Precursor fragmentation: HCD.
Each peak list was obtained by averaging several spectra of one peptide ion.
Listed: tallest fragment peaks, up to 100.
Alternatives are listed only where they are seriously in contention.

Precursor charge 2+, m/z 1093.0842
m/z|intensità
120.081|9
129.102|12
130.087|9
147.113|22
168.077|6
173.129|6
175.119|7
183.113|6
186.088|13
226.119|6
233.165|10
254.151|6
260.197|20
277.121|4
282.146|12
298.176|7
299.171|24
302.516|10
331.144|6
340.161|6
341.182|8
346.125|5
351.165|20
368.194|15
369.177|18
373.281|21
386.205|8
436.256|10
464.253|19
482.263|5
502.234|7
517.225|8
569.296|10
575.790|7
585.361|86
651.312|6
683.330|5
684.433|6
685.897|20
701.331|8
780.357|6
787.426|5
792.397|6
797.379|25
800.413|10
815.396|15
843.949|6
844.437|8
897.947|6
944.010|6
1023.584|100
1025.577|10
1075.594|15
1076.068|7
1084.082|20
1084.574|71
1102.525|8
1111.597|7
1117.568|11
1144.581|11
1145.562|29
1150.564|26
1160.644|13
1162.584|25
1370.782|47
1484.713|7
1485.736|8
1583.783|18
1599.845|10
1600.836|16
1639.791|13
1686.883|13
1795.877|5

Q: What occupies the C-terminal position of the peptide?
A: K, that is, lysine.

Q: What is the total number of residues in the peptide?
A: The peptide has 21 residues.

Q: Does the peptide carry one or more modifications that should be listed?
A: The answer is no.

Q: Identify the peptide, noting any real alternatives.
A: QGISLSGGDPLHPQNVPDILK [0.99]

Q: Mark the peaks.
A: y1-H2O (129.102); y1-NH3 (130.087); y1 (147.113); b2-H2O (168.077); b2 (186.088); int(PQ) (226.119); y2 (260.197); b3-NH3 (282.146); b3 (299.171); int(PQN) (340.161); b4-H2O (368.194); b4-NH3 (369.177); y3 (373.281); b4 (386.205); b5-NH3 (482.263); b6-NH3 (569.296); y5 (585.361); int(PQNVPD) (651.312); b8-NH3 (683.330); y6 (684.433); y12²⁺ (685.897); b16-NH3²⁺ (792.397); b9-H2O (797.379); b9 (815.396); y16²⁺ (843.949); y16²⁺ iso1 (844.437); b18-H2O²⁺ (897.947); y18²⁺ (944.010); y9 (1023.584); precursor-H2O²⁺ (1084.082); precursor-NH3²⁺ (1084.574); b12-H2O (1144.581); b12-NH3 (1145.562); y10 (1160.644); b12 (1162.584); y12 (1370.782); b15-NH3 (1484.713); b15-NH3 iso1 (1485.736); b16-NH3 (1583.783); y15 (1599.845); y15 iso1 (1600.836); y16 (1686.883); b18-NH3 (1795.877)